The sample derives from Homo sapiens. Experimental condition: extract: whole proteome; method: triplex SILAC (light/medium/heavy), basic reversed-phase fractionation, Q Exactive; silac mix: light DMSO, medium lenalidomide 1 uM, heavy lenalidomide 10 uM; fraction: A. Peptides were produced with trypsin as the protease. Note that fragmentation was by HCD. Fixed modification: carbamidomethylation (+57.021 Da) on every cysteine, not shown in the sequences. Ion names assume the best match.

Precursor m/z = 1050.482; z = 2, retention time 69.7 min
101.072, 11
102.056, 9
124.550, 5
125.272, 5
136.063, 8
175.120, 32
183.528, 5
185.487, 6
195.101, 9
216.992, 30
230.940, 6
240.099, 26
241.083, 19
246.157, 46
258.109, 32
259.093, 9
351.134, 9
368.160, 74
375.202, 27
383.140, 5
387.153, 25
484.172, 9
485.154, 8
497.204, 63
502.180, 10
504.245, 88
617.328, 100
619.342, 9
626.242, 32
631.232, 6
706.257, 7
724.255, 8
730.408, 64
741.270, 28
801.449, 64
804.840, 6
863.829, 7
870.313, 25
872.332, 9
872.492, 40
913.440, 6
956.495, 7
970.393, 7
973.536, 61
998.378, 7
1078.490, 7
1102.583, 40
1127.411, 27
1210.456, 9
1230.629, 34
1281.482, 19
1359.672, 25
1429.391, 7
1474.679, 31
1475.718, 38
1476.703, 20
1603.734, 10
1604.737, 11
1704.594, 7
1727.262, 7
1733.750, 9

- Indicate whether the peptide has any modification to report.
  Yes, it bears cyclisation to pyroglutamate on the N-terminus.

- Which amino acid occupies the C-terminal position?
  That is arginine (R).

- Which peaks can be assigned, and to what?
  101.072 -> Imm-Q, 102.056 -> Imm-E, 175.120 -> y1, 240.099 -> b2, 241.083 -> int(EE-H2O), 246.157 -> y2, 258.109 -> int(QE), 259.093 -> int(EE), 351.134 -> b3-NH3, 368.160 -> b3, 375.202 -> y3, 387.153 -> int(QEE), 497.204 -> b4, 502.180 -> int(QEED), 504.245 -> y4, 617.328 -> y5, 626.242 -> b5, 724.255 -> b6-NH3, 730.408 -> y6, 741.270 -> b6, 801.449 -> y7, 870.313 -> b7, 872.492 -> y8, 956.495 -> y9-NH3, 973.536 -> y9, 998.378 -> b8, 1102.583 -> y10, 1127.411 -> b9, 1210.456 -> b10-H2O, 1230.629 -> y11, 1281.482 -> b11-H2O, 1359.672 -> y12, 1474.679 -> y13, 1603.734 -> y14, 1604.737 -> y14+i

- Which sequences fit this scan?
  (-17.03)-QQQEEDEQETAALLEEAR
Chance of being right: 99%

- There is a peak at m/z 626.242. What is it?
  mz=626.242; ion=b5; description=the first 5 residues (QQQEE), charge 1+

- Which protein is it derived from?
  Splicing factor YJU2 (YJU2, Q9BW85), residues 186 to 203.

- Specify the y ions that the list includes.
  y1, y2, y3, y4, y5, y6, y7, y8, y9, y10, y11, y12, y13 and y14.